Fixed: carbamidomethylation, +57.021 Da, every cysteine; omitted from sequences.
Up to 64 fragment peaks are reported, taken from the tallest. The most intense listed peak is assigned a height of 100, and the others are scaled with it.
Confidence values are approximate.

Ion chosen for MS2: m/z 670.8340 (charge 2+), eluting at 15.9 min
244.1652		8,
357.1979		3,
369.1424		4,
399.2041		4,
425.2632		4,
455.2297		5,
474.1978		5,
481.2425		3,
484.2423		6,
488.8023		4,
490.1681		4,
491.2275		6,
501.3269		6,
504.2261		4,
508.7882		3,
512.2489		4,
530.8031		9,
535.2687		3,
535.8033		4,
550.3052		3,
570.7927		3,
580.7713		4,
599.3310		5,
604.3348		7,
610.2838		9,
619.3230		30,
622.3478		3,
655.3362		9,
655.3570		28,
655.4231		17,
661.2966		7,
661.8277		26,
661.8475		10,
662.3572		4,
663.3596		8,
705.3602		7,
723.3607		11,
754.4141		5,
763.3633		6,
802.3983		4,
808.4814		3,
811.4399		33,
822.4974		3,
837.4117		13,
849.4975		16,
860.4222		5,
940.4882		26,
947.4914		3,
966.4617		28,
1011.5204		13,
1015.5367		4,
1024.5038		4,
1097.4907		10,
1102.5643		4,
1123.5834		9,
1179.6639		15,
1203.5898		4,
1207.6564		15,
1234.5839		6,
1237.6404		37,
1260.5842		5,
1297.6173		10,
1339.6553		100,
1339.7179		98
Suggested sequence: HTELELNEMPK
Match confidence: 99%
Formula: C57H93N15O20S | Theoretical neutral mass: 1339.6442 Da | Intensity explained: 17% | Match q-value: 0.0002 | Protein: dipeptidyl-peptidase I (PBANKA_0931300, A0A509AIK0) | Organism: Plasmodium berghei
Fragment assignments: 244.1652 y2, 860.4222 y7, 1102.5643 y9, 1203.5898 y10, 481.2425 b4, 610.2838 b5, 723.3607 b6, 837.4117 b7, 966.4617 b8, 1097.4907 b9, 357.1979 y3-H2O, 705.3602 b6-H2O, 661.8277 precursor-H2O²⁺

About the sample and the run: Proteolysis was carried out with trypsin. The mass spectrometer used for acquisition was timsTOF Pro.